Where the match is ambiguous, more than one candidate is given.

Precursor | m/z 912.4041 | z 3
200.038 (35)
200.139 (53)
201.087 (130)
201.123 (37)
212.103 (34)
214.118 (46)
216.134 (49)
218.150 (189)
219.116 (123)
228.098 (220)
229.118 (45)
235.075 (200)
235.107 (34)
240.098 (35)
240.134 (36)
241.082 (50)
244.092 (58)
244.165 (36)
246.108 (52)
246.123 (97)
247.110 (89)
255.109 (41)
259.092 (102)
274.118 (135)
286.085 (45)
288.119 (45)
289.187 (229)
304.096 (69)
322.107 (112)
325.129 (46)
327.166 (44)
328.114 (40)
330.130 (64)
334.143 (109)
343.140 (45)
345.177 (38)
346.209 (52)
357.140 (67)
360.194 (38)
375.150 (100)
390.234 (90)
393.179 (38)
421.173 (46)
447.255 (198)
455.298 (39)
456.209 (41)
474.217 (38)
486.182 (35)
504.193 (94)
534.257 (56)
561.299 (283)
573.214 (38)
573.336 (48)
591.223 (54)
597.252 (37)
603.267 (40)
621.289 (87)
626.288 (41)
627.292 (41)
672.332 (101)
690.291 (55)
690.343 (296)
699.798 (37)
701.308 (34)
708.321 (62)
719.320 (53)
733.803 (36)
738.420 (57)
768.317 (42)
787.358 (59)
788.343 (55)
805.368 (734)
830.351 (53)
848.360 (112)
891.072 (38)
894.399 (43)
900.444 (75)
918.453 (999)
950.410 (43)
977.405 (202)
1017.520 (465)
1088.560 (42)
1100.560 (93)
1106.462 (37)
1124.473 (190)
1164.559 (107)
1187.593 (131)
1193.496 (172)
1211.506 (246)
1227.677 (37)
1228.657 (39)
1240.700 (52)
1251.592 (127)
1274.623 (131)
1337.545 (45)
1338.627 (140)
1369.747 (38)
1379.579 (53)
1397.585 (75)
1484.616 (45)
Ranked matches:
1) SSAEESKEEFSWSSM[Oxidation]VLDENGTAAK - 0.99
Chemical formula: C114H175N29O47S; Calculated mass: 2734.1916 Da; Explained intensity: 86%; Bond coverage: 21 of 24; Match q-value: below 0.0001; Protein: Exported protein (VSAL_I0430, B6ELQ2); Position in protein: 115-139; Protein's organism: Aliivibrio salmonicida; Precursor neutral mass: 2734.190 Da
Annotation: 218.150 is y2 | 289.187 is y3 | 390.234 is y4 | 447.255 is y5 | 561.299 is y6 | 690.343 is y7 | 805.368 is y8 | 918.453 is y9 | 1017.520 is y10 | 1164.559 is y11 | 1251.592 is y12 | 1338.627 is y13 | 246.108 is b3 | 375.150 is b4 | 504.193 is b5 | 591.223 is b6 | 719.320 is b7 | 848.360 is b8 | 977.405 is b9 | 1124.473 is b10 | 1211.506 is b11 | 1397.585 is b12 | 1484.616 is b13 | 200.139 is y2-H2O | 201.123 is y2-NH3 | 672.332 is y7-H2O | 787.358 is y8-H2O | 788.343 is y8-NH3 | 900.444 is y9-H2O | 1100.560 is y11-CH4SO | 1187.593 is y12-CH4SO | 1274.623 is y13-CH4SO | 228.098 is b3-H2O | 357.140 is b4-H2O | 486.182 is b5-H2O | 573.214 is b6-H2O | 701.308 is b7-H2O | 830.351 is b8-H2O | 1106.462 is b10-H2O | 1193.496 is b11-H2O | 597.252 is b11-H2O 2+ | 1379.579 is b12-H2O | 690.291 is b12-H2O 2+ | 733.803 is b13-H2O 2+ | 891.072 is precursor-CH4SO 3+ | 201.087 is internal AE | 216.134 is internal SK | 219.116 is internal M[Oxidation]V-CO | 229.118 is internal LD | 235.075 is internal SM[Oxidation] | 235.107 is internal FS | 241.082 is internal EE-H2O | 244.092 is internal EN | 246.123 is internal SW-CO | 247.110 is internal M[Oxidation]V | 259.092 is internal EE | 274.118 is internal SW | 288.119 is internal SAE | 304.096 is internal SSM[Oxidation]-H2O | 322.107 is internal SSM[Oxidation] | 327.166 is internal ESK-H2O | 330.130 is internal AEE | 334.143 is internal SM[Oxidation]V | 345.177 is internal ESK | 360.194 is internal M[Oxidation]VL | 421.173 is internal SSM[Oxidation]V | 474.217 is internal EESK | 534.257 is internal KEEF

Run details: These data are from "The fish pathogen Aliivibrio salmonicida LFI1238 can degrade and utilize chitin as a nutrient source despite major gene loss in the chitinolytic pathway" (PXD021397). This sample is of Aliivibrio salmonicida LFI1238 origin. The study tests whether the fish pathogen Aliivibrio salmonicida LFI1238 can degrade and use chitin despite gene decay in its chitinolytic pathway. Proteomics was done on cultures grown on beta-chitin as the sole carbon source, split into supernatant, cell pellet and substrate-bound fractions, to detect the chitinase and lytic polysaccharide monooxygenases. Sample conditions: strain: LFI1238; medium: minimal medium with 1% beta-chitin as sole carbon source; time: mid-exponential phase. The protease here was trypsin. Run on Q Exactive, fragmented with HCD.